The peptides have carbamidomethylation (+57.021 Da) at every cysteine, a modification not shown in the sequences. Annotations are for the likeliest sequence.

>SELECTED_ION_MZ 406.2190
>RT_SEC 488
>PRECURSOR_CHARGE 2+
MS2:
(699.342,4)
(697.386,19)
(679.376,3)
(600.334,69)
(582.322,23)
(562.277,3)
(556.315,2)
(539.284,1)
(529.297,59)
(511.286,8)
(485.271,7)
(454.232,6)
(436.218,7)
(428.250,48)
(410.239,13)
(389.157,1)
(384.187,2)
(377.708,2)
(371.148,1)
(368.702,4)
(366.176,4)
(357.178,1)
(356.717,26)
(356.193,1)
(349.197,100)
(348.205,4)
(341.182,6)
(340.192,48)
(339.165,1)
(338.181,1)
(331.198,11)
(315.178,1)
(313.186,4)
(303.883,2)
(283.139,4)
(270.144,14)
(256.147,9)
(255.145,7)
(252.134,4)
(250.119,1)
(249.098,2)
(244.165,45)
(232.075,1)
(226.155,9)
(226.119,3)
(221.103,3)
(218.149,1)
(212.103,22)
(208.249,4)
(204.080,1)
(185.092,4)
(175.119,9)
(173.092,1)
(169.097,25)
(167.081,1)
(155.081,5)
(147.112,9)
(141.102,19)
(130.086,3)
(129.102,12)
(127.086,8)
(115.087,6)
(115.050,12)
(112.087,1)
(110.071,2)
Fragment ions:
* 147.112 = y1 +K
* 244.165 = y2 +P
* 331.198 = y3 +S
* 428.250 = y4 +P
* 529.297 = y5 +T
* 600.334 = y6 +A
* 697.386 = y7 +P
* 349.197 = y7++
* 377.708 = y8++ +G
* 115.050 = b2 +GG
* 212.103 = b3 +P
* 283.139 = b4 +A
* 384.187 = b5 +T
* 129.102 = y1-H2O
* 130.086 = y1-NH3
* 226.155 = y2-H2O
* 313.186 = y3-H2O
* 410.239 = y4-H2O
* 511.286 = y5-H2O
* 256.147 = y5-H2O++
* 582.322 = y6-H2O
* 679.376 = y7-H2O
* 340.192 = y7-H2O++
* 368.702 = y8-H2O++
* 366.176 = b5-H2O
* 255.145 = a4
* 356.193 = a5
* 127.086 = int GP-CO
* 141.102 = int PA-CO
* 155.081 = int GP
* 167.081 = int PS-H2O
* 169.097 = int PA
* 173.092 = int AT
* 185.092 = int PS
* 226.119 = int GPA
* 252.134 = int PAT-H2O
* 270.144 = int PAT
* 357.178 = int ATPS
* 454.232 = int PATPS
First choice: GGPATPSPK 0.99
Calculated mass: 810.4236 Da; Share of listed intensity explained: 87%; Bonds covered: 8 of 8; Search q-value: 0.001; From protein: Nascent polypeptide-associated complex subunit alpha, muscle-specific form (NACA, E9PAV3); Organism: Homo sapiens; Observed mass: 810.423 Da

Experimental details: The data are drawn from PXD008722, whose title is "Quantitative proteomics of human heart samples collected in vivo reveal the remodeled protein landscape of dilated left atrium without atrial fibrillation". The analysed material came from Homo sapiens. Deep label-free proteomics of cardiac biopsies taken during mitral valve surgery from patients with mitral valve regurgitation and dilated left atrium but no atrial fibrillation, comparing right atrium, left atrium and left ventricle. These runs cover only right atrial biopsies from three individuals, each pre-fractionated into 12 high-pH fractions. Conditions of this sample: material: right atrium biopsy; clinical group: mitral valve regurgitation; fraction: 8. Peptides were generated by digestion with trypsin. Spectra were acquired by HCD fragmentation; the instrument was Q Exactive.